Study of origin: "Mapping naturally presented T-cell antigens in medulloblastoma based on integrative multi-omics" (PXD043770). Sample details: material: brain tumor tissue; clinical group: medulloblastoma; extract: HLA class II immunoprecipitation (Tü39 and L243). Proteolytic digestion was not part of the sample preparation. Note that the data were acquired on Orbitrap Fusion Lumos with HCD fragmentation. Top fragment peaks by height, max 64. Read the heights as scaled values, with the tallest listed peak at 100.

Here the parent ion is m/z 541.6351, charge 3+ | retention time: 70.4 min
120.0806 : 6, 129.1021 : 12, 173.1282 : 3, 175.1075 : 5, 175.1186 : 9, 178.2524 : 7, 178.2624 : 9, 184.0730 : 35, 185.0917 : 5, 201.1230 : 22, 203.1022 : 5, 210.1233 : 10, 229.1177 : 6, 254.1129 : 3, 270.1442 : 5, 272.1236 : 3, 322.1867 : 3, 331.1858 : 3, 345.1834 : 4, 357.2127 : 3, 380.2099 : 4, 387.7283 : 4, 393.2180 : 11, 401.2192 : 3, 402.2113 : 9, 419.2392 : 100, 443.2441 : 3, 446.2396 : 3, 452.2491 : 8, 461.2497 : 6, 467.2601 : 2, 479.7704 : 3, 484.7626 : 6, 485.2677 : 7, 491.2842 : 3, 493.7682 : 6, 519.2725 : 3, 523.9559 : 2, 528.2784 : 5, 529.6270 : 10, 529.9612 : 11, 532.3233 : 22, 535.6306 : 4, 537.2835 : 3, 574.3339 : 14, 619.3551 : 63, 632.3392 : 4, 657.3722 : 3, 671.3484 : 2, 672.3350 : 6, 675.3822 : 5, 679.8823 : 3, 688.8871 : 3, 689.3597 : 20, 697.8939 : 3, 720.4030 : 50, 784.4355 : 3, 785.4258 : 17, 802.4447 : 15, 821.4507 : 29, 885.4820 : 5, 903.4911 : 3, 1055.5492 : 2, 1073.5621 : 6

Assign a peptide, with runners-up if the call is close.
DLKQFGLTTSIPFR (0.99)

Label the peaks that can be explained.
120.0806 -> imm F, 175.1075 -> internal-TT-CO, 175.1186 -> y1, 185.0917 -> internal-TT-H2O, 201.1230 -> a2, 203.1022 -> internal-TT, 210.1233 -> y3(2+), 229.1177 -> b2, 322.1867 -> y2, 345.1834 -> b6(2+), 357.2127 -> b3, 402.2113 -> y3-NH3, 419.2392 -> y3, 443.2441 -> b8-H2O(2+), 446.2396 -> internal-QFGL, 452.2491 -> b8(2+), 461.2497 -> internal-KQFG, 467.2601 -> b4-H2O, 485.2677 -> b4, 493.7682 -> b9-H2O(2+), 532.3233 -> y4, 535.6306 -> precursor-H2O(3+), 537.2835 -> b10-H2O(2+), 619.3551 -> y5, 632.3392 -> b5, 671.3484 -> b6-H2O, 672.3350 -> b6-NH3, 688.8871 -> y12-H2O(2+), 689.3597 -> b6, 697.8939 -> y12(2+), 720.4030 -> y6, 784.4355 -> b7-H2O, 802.4447 -> b7, 821.4507 -> y7, 885.4820 -> b8-H2O, 903.4911 -> b8, 1073.5621 -> b10-H2O

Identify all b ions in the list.
b2, b3, b4, b5, b6, b7 and b8.

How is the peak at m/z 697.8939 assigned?
The peak at m/z 697.8939 is the ion y12(2+), which here means the last 12 residues (KQFGLTTSIPFR), charge 2+.

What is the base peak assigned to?
m/z 419.2392 is y3: the last 3 residues (PFR), charge 1+.

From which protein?
Laminin subunit alpha-2 (LAMA2, P24043), residues 3072 to 3085.